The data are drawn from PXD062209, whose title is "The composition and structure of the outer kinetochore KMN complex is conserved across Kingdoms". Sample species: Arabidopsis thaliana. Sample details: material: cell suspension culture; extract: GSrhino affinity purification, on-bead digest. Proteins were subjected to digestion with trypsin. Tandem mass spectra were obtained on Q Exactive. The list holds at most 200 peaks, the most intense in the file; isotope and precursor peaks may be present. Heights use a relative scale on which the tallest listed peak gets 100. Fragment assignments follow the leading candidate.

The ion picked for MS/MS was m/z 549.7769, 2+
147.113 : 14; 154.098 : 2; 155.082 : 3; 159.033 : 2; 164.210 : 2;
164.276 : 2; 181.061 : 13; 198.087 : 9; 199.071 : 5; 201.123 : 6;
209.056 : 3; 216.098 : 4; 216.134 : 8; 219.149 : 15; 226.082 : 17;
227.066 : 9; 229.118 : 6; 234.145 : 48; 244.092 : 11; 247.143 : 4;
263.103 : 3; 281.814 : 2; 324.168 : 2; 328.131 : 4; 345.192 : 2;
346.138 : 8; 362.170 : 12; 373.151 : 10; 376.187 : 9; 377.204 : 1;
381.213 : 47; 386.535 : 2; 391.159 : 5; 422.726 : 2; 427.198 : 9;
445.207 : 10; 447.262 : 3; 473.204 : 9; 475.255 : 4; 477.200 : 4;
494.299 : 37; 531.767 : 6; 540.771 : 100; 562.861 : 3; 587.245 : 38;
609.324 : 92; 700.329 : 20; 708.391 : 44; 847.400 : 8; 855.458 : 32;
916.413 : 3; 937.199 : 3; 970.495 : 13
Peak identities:
* 147.11 = y1
* 201.12 = int(DI-CO)
* 216.10 = a2
* 216.13 = y2-H2O
* 219.15 = int(FV-CO)
* 226.08 = b2-H2O
* 227.07 = b2-NH3
* 229.12 = int(DI)
* 234.15 = y2
* 244.09 = b2
* 247.14 = int(FV)
* 263.10 = int(DF)
* 362.17 = int(DFV)
* 373.15 = b3-H2O
* 376.19 = int(DIF)
* 381.21 = y3
* 391.16 = b3
* 473.20 = b4-NH3
* 475.26 = int(FVDI)
* 477.20 = int(DFVD)
* 494.30 = y4
* 540.77 = precursor-H2O^2
* 587.25 = b5-H2O
* 609.32 = y5
* 700.33 = b6-H2O
* 708.39 = y6
* 847.40 = b7-H2O
* 855.46 = y7
* 970.50 = y8
Best candidate: QDFVDIFSK (prob. 0.99)
Mods: none
Backbone bonds with an ion: 8 of 8
Stretches of unproven order: none